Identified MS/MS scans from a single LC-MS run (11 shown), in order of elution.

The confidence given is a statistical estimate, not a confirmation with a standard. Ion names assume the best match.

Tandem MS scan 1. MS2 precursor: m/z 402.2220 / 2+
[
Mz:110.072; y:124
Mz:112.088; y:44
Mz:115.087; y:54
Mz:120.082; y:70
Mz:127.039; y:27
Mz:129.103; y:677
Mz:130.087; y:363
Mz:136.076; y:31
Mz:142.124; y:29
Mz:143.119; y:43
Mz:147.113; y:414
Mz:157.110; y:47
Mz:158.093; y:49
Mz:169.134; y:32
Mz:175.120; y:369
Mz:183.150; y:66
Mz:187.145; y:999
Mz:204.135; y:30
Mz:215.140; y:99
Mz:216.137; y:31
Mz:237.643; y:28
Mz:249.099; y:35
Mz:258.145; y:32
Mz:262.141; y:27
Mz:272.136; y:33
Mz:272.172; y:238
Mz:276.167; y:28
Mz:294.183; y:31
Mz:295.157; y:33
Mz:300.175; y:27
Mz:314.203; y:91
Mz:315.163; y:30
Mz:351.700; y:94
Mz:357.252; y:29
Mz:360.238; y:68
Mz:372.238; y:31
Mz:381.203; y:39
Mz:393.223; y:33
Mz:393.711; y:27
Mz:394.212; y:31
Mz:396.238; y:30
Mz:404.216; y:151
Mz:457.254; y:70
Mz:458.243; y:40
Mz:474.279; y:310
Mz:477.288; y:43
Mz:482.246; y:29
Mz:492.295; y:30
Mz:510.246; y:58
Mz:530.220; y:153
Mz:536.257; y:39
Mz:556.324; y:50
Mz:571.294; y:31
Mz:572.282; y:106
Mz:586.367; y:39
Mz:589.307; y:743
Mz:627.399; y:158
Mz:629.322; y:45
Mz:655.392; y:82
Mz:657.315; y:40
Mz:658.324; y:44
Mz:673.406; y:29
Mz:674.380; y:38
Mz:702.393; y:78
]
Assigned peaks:
mz,ion
187.145,a2
589.307,y5
175.120,y1
474.279,y4
572.282,y5-NH3
215.140,b2
351.700,y6^2
702.393,y6
457.254,y4-NH3
360.238,y3
158.093,y1-NH3
157.110,y1-H2O
629.322,b6
112.088,immonium R-NH3
295.157,y5^2
393.223,precursor-H2O^2
571.294,y5-H2O
315.163,b6^2
237.643,y4^2
393.711,precursor-NH3^2
Possible identities: {"TLDNGKR": "95%"}
Mass error: -0.3 ppm

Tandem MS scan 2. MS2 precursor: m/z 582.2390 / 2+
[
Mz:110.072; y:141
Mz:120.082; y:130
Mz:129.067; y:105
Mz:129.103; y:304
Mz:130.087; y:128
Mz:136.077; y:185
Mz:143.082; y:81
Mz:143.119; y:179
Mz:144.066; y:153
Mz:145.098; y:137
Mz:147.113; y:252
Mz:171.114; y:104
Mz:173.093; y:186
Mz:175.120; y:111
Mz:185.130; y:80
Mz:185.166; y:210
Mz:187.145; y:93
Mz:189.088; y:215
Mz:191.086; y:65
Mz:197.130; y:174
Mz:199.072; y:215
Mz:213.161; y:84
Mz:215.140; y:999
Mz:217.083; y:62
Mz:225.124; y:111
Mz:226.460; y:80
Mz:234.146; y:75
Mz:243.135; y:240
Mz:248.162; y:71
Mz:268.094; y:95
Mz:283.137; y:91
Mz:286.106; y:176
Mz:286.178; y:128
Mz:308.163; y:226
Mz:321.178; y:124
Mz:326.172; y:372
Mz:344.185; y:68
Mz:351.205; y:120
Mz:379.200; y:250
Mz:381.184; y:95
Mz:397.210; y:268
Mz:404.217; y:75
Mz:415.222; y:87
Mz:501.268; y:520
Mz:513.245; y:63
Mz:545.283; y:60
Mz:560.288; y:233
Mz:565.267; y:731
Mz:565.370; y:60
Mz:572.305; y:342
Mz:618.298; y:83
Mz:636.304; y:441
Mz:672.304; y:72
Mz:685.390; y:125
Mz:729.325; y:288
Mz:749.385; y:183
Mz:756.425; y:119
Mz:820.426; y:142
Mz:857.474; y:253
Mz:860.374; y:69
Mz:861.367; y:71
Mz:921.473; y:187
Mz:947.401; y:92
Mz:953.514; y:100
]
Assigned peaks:
mz,ion
129.103,y1-H2O
729.325,y7
147.113,y1
189.088,a2
199.072,b2-H2O
136.077,immonium Y
286.106,b3-H2O
130.087,y1-NH3
321.178,y3
947.401,y9
234.146,y2
672.304,y6
860.374,y8
217.083,b2
Possible identities: {"DTSMGGYMSSK": "99%"}
Mass error: -0.0 ppm

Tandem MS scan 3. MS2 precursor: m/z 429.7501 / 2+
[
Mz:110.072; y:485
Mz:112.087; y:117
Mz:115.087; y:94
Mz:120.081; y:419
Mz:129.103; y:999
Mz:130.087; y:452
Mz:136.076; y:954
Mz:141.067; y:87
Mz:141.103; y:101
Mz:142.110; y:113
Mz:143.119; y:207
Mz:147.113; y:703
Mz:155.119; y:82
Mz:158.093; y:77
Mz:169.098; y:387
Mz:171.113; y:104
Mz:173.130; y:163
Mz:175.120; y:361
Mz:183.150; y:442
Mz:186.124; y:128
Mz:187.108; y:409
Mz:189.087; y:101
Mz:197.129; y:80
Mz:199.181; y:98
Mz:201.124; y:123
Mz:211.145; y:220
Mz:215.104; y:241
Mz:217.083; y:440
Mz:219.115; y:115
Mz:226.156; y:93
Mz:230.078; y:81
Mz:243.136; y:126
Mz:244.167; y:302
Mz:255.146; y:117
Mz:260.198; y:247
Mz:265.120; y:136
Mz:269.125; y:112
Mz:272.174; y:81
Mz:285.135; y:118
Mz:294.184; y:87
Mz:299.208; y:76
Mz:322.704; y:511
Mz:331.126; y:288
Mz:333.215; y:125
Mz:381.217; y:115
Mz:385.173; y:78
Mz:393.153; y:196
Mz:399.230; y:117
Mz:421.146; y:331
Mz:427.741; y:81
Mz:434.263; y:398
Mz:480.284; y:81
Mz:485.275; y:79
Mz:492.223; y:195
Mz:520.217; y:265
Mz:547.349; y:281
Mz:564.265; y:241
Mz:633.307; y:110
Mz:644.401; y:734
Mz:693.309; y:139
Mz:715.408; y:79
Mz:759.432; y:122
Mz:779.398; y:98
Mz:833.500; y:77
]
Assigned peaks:
mz,ion
129.103,y1-H2O
644.401,y6
147.113,y1
322.704,y6^2
130.087,y1-NH3
187.108,a2
434.263,y4
547.349,y5
215.104,b2
333.215,y3
759.432,y7
Possible identities: {"VDPLTSVK": "99%"}
Mass error: -0.2 ppm

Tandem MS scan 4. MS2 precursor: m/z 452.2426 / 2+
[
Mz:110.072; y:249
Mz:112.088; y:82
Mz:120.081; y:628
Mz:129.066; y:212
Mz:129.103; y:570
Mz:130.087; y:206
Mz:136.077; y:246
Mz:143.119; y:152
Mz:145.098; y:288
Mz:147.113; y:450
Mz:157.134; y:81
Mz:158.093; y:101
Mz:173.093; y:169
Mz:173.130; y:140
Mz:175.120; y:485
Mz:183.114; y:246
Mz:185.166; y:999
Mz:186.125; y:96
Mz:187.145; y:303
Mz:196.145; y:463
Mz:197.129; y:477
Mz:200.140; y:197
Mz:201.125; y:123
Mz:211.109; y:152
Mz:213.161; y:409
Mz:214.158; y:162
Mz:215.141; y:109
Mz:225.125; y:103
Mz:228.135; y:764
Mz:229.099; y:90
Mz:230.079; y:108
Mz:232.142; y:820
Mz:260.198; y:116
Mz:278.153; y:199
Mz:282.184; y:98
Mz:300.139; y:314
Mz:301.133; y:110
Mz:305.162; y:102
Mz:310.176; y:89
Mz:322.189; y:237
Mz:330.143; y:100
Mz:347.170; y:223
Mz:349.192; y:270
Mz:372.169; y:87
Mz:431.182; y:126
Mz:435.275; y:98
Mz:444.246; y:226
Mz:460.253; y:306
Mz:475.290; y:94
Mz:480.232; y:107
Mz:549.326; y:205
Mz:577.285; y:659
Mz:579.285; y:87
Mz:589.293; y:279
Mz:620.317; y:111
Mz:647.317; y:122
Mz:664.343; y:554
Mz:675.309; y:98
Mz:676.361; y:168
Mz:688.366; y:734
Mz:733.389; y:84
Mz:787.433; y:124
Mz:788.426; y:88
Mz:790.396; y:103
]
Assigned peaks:
mz,ion
228.135,b2
577.285,y5
129.103,y1-H2O
147.113,y1
300.139,int PMA
349.192,y3
130.087,y1-NH3
278.153,y2
200.140,a2
676.361,y6
211.109,b2-NH3
431.182,int PMAM
480.232,y4
790.396,y7
310.176,b3-NH3
Possible identities: {"LNVPMAMK": "99%"}
Mass error: -1.3 ppm

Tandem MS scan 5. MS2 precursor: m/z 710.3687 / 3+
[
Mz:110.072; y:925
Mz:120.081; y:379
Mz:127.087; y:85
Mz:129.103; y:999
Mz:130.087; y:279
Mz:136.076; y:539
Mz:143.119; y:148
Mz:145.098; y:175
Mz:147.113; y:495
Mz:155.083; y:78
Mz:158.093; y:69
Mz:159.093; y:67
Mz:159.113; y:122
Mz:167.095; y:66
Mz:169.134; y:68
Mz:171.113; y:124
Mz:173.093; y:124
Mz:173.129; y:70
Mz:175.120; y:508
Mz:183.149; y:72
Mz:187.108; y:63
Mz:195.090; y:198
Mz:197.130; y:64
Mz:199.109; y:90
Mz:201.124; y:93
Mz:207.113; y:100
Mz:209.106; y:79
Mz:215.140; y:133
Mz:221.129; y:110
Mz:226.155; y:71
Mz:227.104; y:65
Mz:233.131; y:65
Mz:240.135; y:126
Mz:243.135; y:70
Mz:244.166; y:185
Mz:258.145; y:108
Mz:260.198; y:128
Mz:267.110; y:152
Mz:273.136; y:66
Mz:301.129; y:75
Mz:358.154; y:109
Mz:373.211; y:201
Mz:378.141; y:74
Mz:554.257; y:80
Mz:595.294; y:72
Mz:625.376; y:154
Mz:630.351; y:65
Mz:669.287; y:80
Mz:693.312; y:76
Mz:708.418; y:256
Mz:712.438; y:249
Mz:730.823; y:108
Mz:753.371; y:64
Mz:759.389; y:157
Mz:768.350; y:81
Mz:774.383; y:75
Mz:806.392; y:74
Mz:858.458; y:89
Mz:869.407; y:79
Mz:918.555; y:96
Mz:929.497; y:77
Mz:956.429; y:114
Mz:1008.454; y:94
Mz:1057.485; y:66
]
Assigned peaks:
mz,ion
136.076,immonium Y
175.120,y1
625.376,b7
956.429,y8
918.555,b10
768.350,y6
669.287,y5
554.257,y4
869.407,y7
226.155,b2
158.093,y1-NH3
1057.485,y9
Possible identities: {"KPTGLGAPPVGPTSTVDSYER": "99%"}
Mass error: +2.0 ppm

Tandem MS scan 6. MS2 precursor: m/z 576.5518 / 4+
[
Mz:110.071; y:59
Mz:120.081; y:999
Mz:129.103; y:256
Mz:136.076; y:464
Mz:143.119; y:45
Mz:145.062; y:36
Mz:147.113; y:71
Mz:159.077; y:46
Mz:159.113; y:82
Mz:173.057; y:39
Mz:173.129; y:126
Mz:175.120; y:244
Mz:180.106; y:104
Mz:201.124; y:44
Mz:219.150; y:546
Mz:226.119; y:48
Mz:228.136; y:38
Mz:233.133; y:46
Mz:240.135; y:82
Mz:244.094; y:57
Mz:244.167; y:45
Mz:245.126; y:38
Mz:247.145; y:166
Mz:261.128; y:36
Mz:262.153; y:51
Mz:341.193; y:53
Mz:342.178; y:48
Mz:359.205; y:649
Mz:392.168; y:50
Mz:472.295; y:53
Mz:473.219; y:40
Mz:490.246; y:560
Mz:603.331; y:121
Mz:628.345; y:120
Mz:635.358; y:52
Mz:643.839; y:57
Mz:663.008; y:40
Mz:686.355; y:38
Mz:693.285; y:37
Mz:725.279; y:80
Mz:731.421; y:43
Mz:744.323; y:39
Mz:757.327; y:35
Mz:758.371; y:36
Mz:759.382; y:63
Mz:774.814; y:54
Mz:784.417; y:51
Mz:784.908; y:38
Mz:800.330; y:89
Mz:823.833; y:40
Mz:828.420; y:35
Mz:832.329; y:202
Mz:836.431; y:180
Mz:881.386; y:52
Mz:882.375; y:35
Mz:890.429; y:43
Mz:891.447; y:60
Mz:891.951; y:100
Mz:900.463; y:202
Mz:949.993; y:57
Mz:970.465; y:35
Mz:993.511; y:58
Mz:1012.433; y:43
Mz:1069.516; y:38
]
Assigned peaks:
mz,ion
120.081,immonium F
490.246,y4
219.150,a2
175.120,y1
900.463,y15^2
836.431,y14^2
247.145,b2
603.331,y5
891.951,y15-NH3^2
993.511,y17^2
949.993,y16^2
244.094,int EN
159.077,int AS
731.421,y6
473.219,y4-NH3
686.355,y18^3
228.136,int VQ
Possible identities: {"FVASVQSERPDLENKIPSMR": "90%"}
Mass error: +1.8 ppm

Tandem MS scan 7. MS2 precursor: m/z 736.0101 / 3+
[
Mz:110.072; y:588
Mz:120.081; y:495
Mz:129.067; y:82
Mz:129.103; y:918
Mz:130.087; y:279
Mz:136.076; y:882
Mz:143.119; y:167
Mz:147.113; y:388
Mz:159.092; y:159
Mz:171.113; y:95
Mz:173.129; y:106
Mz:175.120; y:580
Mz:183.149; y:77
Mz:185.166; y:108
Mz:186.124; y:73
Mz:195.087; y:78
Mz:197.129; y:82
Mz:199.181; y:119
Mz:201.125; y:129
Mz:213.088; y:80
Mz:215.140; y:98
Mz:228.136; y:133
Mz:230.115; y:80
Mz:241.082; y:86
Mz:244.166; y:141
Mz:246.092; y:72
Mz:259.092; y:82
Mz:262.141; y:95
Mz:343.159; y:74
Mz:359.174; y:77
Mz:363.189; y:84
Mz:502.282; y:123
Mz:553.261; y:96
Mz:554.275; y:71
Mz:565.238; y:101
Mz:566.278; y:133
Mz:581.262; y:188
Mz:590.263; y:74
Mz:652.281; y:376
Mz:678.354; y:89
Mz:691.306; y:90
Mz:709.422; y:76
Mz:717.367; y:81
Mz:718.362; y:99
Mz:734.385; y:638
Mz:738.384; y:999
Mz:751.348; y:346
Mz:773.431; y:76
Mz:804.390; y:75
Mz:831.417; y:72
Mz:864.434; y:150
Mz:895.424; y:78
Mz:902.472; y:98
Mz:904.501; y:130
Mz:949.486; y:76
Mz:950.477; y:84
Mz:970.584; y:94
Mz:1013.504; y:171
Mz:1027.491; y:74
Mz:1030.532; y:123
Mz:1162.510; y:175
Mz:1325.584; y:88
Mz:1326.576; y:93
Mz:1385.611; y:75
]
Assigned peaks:
mz,ion
129.103,y1-H2O
136.076,immonium Y
110.072,immonium H
147.113,y1
652.281,y6
751.348,y7
130.087,y1-NH3
581.262,b11-H2O^2
1162.510,b11-NH3
864.434,y8
553.261,b5-H2O
262.141,y2
1326.576,b12-NH3 M+1
691.306,b6-NH3
1325.584,b12-NH3
241.082,b2-NH3
363.189,y3
230.115,a2
949.486,b9
1385.611,y13
804.390,b7-NH3
1027.491,y9
590.263,b11^2
Possible identities: {"QEALEHLGADDYLVSSDTDK": "99%"}
Mass error: +0.5 ppm

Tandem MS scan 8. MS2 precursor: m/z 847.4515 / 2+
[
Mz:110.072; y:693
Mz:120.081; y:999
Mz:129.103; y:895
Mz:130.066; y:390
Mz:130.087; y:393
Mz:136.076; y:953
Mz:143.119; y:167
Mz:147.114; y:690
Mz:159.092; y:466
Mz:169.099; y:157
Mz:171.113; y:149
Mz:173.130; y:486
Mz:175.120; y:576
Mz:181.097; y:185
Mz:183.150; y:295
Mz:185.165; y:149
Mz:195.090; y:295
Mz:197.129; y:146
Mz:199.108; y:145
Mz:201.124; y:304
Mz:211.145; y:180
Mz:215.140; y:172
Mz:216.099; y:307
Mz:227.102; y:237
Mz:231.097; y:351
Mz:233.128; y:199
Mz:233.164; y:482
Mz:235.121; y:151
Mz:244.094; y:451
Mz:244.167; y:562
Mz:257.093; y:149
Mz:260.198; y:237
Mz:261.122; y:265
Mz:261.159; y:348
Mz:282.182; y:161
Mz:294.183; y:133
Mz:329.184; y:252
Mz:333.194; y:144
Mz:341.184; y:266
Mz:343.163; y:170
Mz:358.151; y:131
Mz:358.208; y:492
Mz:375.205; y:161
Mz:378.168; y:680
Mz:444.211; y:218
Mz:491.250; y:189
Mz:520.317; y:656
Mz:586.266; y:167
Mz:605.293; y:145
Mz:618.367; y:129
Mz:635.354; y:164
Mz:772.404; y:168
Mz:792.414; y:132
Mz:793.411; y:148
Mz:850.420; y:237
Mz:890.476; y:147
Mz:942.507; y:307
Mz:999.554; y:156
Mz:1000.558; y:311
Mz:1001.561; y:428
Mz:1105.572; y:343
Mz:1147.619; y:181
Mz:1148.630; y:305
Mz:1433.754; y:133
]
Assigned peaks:
mz,ion
120.081,immonium F
136.076,immonium Y
129.103,y1-H2O
110.072,immonium H
147.114,y1
520.317,y4
233.164,a2
130.087,y1-NH3
261.159,b2
1105.572,y9
942.507,y8
329.184,int TNL
260.198,y2
772.404,y6
1433.754,y12
Possible identities: {"IFTNLYGLHDPYLK": "99%"}
Mass error: +0.5 ppm

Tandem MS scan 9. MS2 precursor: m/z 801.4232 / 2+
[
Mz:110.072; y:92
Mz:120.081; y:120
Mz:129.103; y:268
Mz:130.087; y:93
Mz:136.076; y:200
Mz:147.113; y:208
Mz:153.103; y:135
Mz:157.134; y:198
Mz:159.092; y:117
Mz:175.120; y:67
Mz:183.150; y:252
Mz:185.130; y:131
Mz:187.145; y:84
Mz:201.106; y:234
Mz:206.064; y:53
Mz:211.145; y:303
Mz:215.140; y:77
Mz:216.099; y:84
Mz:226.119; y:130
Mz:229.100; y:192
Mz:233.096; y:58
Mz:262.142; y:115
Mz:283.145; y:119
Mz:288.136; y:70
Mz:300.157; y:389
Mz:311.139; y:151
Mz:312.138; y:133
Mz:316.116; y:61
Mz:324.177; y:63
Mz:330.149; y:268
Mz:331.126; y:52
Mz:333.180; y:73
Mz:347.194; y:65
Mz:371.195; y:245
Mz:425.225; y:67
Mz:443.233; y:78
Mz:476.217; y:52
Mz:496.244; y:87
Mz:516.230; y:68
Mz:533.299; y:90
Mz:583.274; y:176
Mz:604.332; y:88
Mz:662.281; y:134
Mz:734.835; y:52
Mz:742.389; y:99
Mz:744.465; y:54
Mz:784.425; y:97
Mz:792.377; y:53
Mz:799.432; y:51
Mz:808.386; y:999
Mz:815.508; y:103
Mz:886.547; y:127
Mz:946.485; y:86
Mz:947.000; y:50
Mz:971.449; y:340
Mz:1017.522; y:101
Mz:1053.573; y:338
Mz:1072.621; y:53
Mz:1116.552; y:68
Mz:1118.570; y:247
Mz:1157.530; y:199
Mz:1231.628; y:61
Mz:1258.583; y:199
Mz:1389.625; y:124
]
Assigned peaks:
mz,ion
300.157,b3
129.103,y1-H2O
1118.570,y11
371.195,b4
147.113,y1
157.134,a2
185.130,b2
1017.522,y10
130.087,y1-NH3
533.299,y5
604.332,y6
946.485,y9
347.194,y3
Possible identities: {"AIDAITANDIASVAEK": "99%"}
Mass error: +0.6 ppm
Another precursor seems to contribute: LPMTWYPQSYADK/2 at m/z 800.38, with b2 211.145, y2 262.142, y3 333.180, b4 443.233, y4 496.244, y5 583.274, b6 792.377, y7 808.386, y8 971.449, y9 1157.530, y10 1258.583, y11 1389.625

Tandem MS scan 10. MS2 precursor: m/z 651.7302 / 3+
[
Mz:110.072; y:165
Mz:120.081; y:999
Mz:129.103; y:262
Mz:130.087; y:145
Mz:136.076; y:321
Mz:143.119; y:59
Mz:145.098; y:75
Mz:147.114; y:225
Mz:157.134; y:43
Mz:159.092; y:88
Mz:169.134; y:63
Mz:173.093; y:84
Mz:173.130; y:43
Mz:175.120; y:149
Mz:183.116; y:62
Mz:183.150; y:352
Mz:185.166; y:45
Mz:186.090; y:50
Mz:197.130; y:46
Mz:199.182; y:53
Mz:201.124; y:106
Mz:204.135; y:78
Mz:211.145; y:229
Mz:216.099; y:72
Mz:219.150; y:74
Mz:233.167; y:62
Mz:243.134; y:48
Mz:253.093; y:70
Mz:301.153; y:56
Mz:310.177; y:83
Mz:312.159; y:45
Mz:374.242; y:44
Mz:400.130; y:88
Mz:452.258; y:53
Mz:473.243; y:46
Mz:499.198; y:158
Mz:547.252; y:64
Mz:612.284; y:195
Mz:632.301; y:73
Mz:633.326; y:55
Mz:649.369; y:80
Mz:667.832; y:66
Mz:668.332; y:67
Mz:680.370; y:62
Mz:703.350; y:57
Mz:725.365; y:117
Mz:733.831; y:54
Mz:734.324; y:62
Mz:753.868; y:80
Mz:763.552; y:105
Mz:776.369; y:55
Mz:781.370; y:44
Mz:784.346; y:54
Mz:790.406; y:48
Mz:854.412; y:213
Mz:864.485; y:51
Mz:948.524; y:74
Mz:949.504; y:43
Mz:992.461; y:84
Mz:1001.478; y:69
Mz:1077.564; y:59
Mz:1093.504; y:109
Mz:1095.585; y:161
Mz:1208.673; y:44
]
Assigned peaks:
mz,ion
120.081,immonium F
129.103,y1-H2O
211.145,b4-NH3^2
147.114,y1
130.087,y1-NH3
201.124,y2-NH3
763.552,b7
680.370,y6
183.116,y3^2
1077.564,y11
452.258,y4
312.159,int PVD
Possible identities: {"KPVILVILSGGPVDISFAK": "90%"}
Mass error: -1.2 ppm
Another precursor seems to contribute: DHM(ox)VLLEFVTAAGITHGMDELYK/4 at m/z 652.32, with y2 310.177, b3 400.130, b5 612.284, b7 854.412, y8 992.461, y9 1093.504

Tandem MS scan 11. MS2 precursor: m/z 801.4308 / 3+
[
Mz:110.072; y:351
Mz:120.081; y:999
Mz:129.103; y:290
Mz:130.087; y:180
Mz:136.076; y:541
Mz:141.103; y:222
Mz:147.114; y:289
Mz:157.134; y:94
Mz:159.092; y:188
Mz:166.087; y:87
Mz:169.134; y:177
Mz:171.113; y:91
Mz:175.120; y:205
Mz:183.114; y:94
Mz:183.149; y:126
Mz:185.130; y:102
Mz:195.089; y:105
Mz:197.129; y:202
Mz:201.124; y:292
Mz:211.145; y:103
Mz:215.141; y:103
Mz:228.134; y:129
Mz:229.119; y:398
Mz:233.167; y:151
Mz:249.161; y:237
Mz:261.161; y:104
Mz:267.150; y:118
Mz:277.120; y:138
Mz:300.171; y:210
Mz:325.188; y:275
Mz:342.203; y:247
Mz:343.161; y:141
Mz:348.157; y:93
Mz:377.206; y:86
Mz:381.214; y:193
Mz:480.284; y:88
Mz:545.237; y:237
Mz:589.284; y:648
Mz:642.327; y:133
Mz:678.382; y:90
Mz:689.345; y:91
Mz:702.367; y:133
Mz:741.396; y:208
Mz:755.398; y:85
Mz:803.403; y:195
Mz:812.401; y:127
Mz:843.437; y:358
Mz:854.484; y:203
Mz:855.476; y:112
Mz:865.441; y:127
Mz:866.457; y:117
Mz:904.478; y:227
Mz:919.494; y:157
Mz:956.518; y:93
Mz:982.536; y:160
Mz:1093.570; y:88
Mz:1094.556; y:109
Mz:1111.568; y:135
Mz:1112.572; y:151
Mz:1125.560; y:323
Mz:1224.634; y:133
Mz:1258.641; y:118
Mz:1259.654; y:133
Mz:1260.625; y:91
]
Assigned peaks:
mz,ion
120.081,immonium F
1125.560,y10
129.103,y1-H2O
147.114,y1
325.188,int PVQ
300.171,b2
741.396,b6
854.484,b7
381.214,y3
159.092,immonium W
130.087,y1-NH3
343.161,int VDQ
642.327,b5
1224.634,y11
480.284,y4
Possible identities: {"IWVDQVLPVQVGSDSWLVSFK": "90%"}
Mass error: +1.0 ppm

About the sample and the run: Proteins were subjected to digestion with trypsin. MS/MS fragmentation: HCD.